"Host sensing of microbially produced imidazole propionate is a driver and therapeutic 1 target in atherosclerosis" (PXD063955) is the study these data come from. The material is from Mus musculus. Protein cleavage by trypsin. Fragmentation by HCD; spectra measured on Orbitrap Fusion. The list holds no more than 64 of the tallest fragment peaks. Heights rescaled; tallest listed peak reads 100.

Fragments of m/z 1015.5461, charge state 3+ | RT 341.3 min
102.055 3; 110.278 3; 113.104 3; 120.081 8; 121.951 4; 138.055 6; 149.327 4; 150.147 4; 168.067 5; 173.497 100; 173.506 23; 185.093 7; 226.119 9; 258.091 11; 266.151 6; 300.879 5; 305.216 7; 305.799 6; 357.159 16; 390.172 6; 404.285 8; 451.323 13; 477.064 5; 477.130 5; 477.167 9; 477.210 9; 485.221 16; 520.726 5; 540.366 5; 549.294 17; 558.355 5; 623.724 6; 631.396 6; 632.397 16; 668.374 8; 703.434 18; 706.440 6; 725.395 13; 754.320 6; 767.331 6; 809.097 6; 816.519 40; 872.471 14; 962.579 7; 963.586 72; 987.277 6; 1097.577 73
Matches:
* (+304.21)-VLDALFPC(+57.02)VQGGTTAIPGAFGC(+57.02)GK(+304.21)	0.90
Precursor error: +1.5 ppm; Explained intensity: 56%; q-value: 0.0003; Protein match: V-type proton ATPase catalytic subunit A (Atp6v1a, P50516); Neutral mass: 3043.616 Da; Stretches of unproven order: L2-D3, P7-I16, P17-A19, C22-G23
Fragment matches: 451.32 y1+, 668.37 y3+, 725.40 y4+, 872.47 y5+, 1097.58 y8+, 549.29 y8++, 404.29 b1+, 632.40 b3+, 703.43 b4+, 816.52 b5+, 963.59 b6+, 226.12 internal PGA, 258.09 internal PC(+57.02), 357.16 internal PC(+57.02)V, 485.22 internal PC(+57.02)VQ, 120.08 immonium F, 305.22 intact tag